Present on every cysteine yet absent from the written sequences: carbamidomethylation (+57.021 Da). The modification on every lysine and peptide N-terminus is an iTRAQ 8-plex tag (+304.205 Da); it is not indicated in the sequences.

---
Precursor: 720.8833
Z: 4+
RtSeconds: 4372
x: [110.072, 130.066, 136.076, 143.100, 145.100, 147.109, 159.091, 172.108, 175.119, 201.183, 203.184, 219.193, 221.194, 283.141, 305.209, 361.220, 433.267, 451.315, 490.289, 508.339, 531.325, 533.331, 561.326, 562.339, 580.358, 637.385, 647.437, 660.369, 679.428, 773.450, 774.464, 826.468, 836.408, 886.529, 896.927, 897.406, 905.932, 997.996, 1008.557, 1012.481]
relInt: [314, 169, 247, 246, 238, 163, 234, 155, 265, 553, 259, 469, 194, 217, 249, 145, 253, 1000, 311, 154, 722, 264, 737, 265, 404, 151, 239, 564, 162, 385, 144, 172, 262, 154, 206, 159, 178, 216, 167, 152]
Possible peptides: {"QGAPGQGGGGGLSHEDTLALLEGLVSR": "high, 90%"}
Modified residues: only the fixed ones | Formula: C115[13C]7H202N37[15N]O42 | Calculated monoisotopic mass: 2879.5044 Da | Matched intensity: 45% | Observed mass: 2879.504 Da | Order taken from the database: P4-T17, L18-A19, G23-L24, V25-S26
Peak labels:
175.119  y1
361.220  y3
531.325  y5
660.369  y6
773.450  y7
886.529  y8
433.267  b1
490.289  b2
561.326  b3
905.932  b17²⁺
997.996  b19²⁺
172.108  y3-H2O²⁺
896.927  b17-H2O²⁺
897.406  b17-NH3²⁺
533.331  a3
283.141  int(PGQ)
110.072  immonium H

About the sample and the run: Biological source: Homo sapiens. Sample details: material: uterosacral ligament connective tissue. Protease for the digest: trypsin. The measurements were made on Q Exactive.